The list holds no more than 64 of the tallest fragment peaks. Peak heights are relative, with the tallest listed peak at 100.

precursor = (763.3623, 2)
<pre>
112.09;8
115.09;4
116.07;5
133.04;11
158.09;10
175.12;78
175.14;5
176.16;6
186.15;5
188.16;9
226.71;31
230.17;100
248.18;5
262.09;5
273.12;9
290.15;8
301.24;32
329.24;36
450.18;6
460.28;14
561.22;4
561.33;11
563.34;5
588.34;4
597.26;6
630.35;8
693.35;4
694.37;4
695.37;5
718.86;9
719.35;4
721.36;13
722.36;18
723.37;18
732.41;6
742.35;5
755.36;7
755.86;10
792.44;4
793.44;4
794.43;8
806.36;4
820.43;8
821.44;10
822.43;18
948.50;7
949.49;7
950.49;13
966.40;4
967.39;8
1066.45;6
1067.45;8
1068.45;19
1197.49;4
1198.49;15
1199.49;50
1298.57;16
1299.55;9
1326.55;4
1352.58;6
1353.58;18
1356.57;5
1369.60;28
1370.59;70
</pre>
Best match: (tmt)-VMTC(cam)VQQC(cam)DR
Posterior probability: 90%
Formula: C57[13C]4H105N18[15N]O20S3 | Share of listed intensity explained: 42% | Precursor neutral mass: 1524.710 Da | Stretches of unproven order: none
Fragment assignments: 112.09: imm(R-NH3) | 133.04: imm(C(cam)) | 158.09: y1-NH3 | 175.12: y1 | 230.17: tag ion | 273.12: y2-NH3 | 290.15: y2 | 301.24: a1 | 329.24: b1 | 450.18: y3 | 460.28: b2 | 561.33: b3 | 721.36: b4 | 792.44: a5 | 820.43: b5 | 948.50: b6 | 949.49: b6 M+1 | 1066.45: y8 | 1197.49: y9

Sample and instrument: Species: Arabidopsis thaliana. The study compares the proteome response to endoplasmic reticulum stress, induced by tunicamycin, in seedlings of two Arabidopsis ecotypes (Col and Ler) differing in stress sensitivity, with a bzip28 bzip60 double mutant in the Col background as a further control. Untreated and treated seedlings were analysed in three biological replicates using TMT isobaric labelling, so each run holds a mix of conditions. Digestion protease: trypsin. Spectra were recorded on Q Exactive using HCD fragmentation.